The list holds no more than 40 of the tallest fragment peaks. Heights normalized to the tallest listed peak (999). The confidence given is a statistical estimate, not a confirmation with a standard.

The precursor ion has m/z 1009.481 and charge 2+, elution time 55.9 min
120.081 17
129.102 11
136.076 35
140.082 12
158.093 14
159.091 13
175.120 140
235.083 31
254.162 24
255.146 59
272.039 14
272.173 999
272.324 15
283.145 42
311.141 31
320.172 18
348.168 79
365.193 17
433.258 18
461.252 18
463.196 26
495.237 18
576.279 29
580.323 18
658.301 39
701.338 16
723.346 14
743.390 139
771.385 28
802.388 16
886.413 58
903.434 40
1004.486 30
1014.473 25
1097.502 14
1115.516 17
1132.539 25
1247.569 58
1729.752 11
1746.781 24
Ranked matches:
1) YFLN[-17.0265]HIDQTTTWQDPR: moderate
Observed mass: 2016.947 Da
Explained peaks: 120.081 -> F immonium, 136.076 -> Y immonium, 158.093 -> y1-17, 159.091 -> W immonium, 175.120 -> y1, 235.083 -> int. N[-17.0265]H, 254.162 -> y2-18, 255.146 -> y2-17, 272.173 -> y2, 283.145 -> a2, 311.141 -> b2, 348.168 -> int. LN[-17.0265]H, 461.252 -> int. LN[-17.0265]HI, 463.196 -> int. N[-17.0265]HID, 495.237 -> int. FLN[-17.0265]H, 658.301 -> b5, 701.338 -> y5, 743.390 -> a6, 771.385 -> b6, 802.388 -> y6, 886.413 -> b7, 903.434 -> y7, 1004.486 -> y8, 1014.473 -> b8, 1097.502 -> b9-18, 1115.516 -> b9, 1132.539 -> y9, 1247.569 -> y10, 1729.752 -> b14-17, 1746.781 -> b14

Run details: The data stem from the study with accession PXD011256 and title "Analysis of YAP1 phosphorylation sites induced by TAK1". The specimen is from Homo sapiens. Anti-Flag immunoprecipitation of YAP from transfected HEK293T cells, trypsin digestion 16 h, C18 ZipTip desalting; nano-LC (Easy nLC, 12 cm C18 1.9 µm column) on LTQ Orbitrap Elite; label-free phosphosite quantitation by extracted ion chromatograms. Recorded for this sample: strain: HEK293T; material: cells; genotype: Flag-YAP with HA-TAK1 kinase-dead overexpression; extract: anti-Flag immunoprecipitate (YAP). The protease used was trypsin. Note that the data were acquired on LTQ Orbitrap Elite with HCD fragmentation.